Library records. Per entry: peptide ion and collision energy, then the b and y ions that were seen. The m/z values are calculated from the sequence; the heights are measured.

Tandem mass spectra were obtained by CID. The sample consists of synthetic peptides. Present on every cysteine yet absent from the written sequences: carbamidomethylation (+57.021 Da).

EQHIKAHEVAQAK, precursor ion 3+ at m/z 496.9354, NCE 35
(147.113 1) y1, (198.087 1) b3(2+)
(209.126 1) y4(2+), (254.629 1) b4(2+)
(258.108 1) b2, (258.661 1) y5(2+)
(354.195 2) b6(2+), (391.711 1) y7(2+)
(395.167 1) b3, (417.246 4) y4
(422.725 1) b7(2+), (491.277 100) y9(2+)
(508.251 1) b4, (516.314 1) y5
(536.780 1) b9(2+), (547.819 2) y10(2+)
(616.349 3) y11(2+), (636.328 6) b11(2+)
(636.346 6) b5, (645.357 12) y6
(671.847 1) b12(2+), (707.383 2) b6
(782.416 1) y7, (981.548 1) y9

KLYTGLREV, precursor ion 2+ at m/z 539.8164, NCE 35
(242.186 7) b2, (247.129 4) y2
(253.652 1) b4(2+), (282.163 1) b5(2+)
(287.171 1) y5(2+), (337.695 1) y6(2+)
(338.705 1) b6(2+), (403.230 5) y3
(405.250 6) b3, (416.756 4) b7(2+)
(419.227 1) y7(2+), (475.769 1) y8(2+)
(481.277 10) b8(2+), (506.297 4) b4
(516.314 7) y4, (563.319 1) b5
(573.336 24) y5, (674.383 39) y6
(676.403 2) b6, (832.504 1) b7
(837.446 100) y7, (950.531 54) y8
(961.547 1) b8

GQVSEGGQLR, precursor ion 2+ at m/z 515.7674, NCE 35
(175.119 4) y1, (186.087 39) b2
(285.156 30) b3, (288.203 9) y2
(330.177 1) y6(2+), (372.188 9) b4
(416.262 4) y3, (423.227 14) y8(2+)
(473.283 11) y4, (487.257 1) y9(2+)
(501.230 19) b5, (530.305 53) y5
(558.252 4) b6, (615.273 2) b7
(659.347 22) y6, (743.332 5) b8
(746.379 100) y7, (845.448 55) y8
(856.416 7) b9

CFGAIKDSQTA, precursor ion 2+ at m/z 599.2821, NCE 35
(191.103 21) y2, (308.106 30) b2
(319.161 5) y3, (325.161 1) y6(2+)
(339.176 2) b6(2+), (365.128 31) b3
(406.193 5) y4, (417.222 1) y8(2+)
(436.165 57) b4, (440.205 3) b8(2+)
(445.733 2) y9(2+), (504.234 28) b9(2+)
(519.267 13) y10(2+), (521.220 24) y5
(549.249 69) b5, (554.758 91) b10(2+)
(649.315 71) y6, (677.344 7) b6
(762.399 70) y7, (792.371 12) b7
(833.436 14) y8, (879.403 10) b8
(890.458 100) y9, (1007.461 81) b9
(1037.526 3) y10, (1108.509 1) b10

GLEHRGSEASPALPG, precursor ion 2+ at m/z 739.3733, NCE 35
(286.176 1) y3, (300.155 1) b3
(357.213 1) y4, (369.188 1) b7(2+)
(433.709 1) b8(2+), (437.214 1) b4
(454.266 2) y5, (469.228 1) b9(2+)
(512.744 1) b10(2+), (521.270 1) y11(2+)
(541.298 1) y6, (561.270 1) b11(2+)
(589.799 1) y12(2+), (593.315 1) b5
(596.789 22) b12(2+), (612.335 1) y7
(650.337 1) b6, (653.331 100) b13(2+)
(701.857 7) b14(2+), (710.863 1) y14(2+)
(828.410 1) y9, (866.411 1) b8
(885.431 1) y10, (937.449 2) b9
(1024.481 5) b10, (1041.532 1) y11
(1121.533 1) b11, (1178.591 1) y12
(1192.571 2) b12, (1305.655 9) b13
(1307.634 1) y13

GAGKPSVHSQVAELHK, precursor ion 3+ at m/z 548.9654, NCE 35
(186.087 19) b3, (199.132 1) y3(2+)
(206.121 1) b5(2+), (284.172 5) y2
(299.171 1) y5(2+), (314.182 5) b4
(348.706 1) y6(2+), (367.701 22) b8(2+)
(397.256 18) y3, (411.217 19) b9(2+)
(411.235 19) b5, (412.735 2) y7(2+)
(456.251 11) y8(2+), (475.246 21) b10(2+)
(498.267 2) b6, (524.780 46) y9(2+)
(526.298 6) y4, (560.299 9) b12(2+)
(574.315 3) y10(2+), (597.336 35) y5
(617.831 4) y11(2+), (624.820 34) b13(2+)
(666.357 100) y12(2+), (681.362 41) b14(2+)
(696.404 16) y6, (730.404 3) y13(2+)
(734.394 14) b8, (749.892 79) b15(2+)
(758.915 54) y14(2+), (794.434 1) y15(2+)
(821.426 2) b9, (824.462 8) y7
(911.495 24) y8, (949.485 1) b10
(1048.553 8) y9, (1119.591 1) b12
(1147.622 1) y10, (1234.654 1) y11
(1248.633 1) b13, (1331.707 1) y12
(1361.717 2) b14

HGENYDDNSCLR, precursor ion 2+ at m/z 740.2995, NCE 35
(288.203 9) y2, (324.130 9) b3
(382.671 1) y6(2+), (416.149 1) b7(2+)
(438.173 10) b4, (440.185 1) y7(2+)
(448.234 7) y3, (473.170 1) b8(2+)
(516.686 2) b9(2+), (535.266 14) y4
(596.702 1) b10(2+), (601.237 22) b5
(643.259 1) y10(2+), (649.309 100) y5
(653.244 1) b11(2+), (671.770 7) y11(2+)
(716.263 45) b6, (764.336 70) y6
(831.290 57) b7, (879.362 56) y7
(945.333 6) b8, (1032.365 4) b9
(1042.426 34) y8, (1156.469 54) y9
(1192.396 4) b10, (1285.511 52) y10
(1305.480 8) b11, (1342.533 79) y11

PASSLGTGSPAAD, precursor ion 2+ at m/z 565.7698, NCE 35
(169.097 2) b2, (205.082 17) y2
(256.129 8) b3, (276.119 10) y3
(343.161 16) b4, (373.172 100) y4
(456.245 69) b5, (460.204 31) y5
(513.267 37) b6, (517.225 90) y6
(614.314 55) b7, (618.273 30) y7
(671.336 20) b8, (675.294 61) y8
(758.368 91) b9, (788.378 15) y9
(855.421 5) b10, (875.411 13) y10
(926.458 69) b11, (962.443 2) y11
(997.495 27) b12, (1033.480 1) y12

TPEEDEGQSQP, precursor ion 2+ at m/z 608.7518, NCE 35
(199.108 2) b2, (244.129 1) y2
(328.150 2) b3, (331.161 2) y3
(459.220 1) y4, (516.241 3) y5
(572.220 6) b5, (645.284 2) y6
(758.284 3) b7, (760.311 2) y7
(886.342 16) b8, (889.353 1) y8
(973.375 4) b9, (1018.396 1) y9
(1101.433 100) b10